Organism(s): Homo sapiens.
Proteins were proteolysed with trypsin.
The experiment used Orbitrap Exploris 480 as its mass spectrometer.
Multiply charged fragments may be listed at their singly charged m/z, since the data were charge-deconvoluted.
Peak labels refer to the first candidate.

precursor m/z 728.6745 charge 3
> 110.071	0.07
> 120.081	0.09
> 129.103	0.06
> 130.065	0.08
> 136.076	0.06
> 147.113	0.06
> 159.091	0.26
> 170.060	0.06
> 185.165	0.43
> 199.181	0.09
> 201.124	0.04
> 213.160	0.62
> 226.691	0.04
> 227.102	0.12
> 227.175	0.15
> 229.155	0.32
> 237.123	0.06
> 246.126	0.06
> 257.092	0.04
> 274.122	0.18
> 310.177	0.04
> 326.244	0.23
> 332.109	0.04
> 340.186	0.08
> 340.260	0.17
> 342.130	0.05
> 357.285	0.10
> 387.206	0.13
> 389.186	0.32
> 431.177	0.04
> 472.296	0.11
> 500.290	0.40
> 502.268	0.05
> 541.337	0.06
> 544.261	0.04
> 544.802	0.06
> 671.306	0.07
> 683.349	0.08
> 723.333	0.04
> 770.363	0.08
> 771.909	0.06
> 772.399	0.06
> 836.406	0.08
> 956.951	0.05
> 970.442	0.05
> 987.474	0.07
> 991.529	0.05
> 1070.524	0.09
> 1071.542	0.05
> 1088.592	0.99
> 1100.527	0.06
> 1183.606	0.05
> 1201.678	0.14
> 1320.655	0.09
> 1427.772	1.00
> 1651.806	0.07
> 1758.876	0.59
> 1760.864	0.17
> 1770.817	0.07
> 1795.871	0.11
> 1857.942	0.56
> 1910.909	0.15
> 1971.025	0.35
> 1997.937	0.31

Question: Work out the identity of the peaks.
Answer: 147.11 = y1 +K, 310.18 = y2 +Y, 1070.52 = y9, 1183.61 = y10 +L, 1320.66 = y11 +H, 1651.81 = y14 +MSL, 1795.87 = y16 +GS, 1910.91 = y17 +D, 1997.94 = y18 +S, 274.12 = b2 +WS, 129.10 = y1-H2O, 246.13 = a2, 110.07 = Imm-H, 120.08 = Imm-F, 136.08 = Imm-Y, 159.09 = Imm-W

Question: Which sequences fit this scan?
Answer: WSDGSMSLHLGNEVFDVYK (confidence 99%)

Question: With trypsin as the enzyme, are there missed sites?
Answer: No missed sites.

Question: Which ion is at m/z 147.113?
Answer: The peak at m/z 147.113 belongs to y1, i.e. the last residue (K), charge 1+.

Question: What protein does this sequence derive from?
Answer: RNA polymerase-associated protein LEO1 (LEO1, Q8WVC0), residues 443 to 461.

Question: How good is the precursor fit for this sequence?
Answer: The calculated m/z equals 728.6737; accordingly, the error equals +1.1 ppm.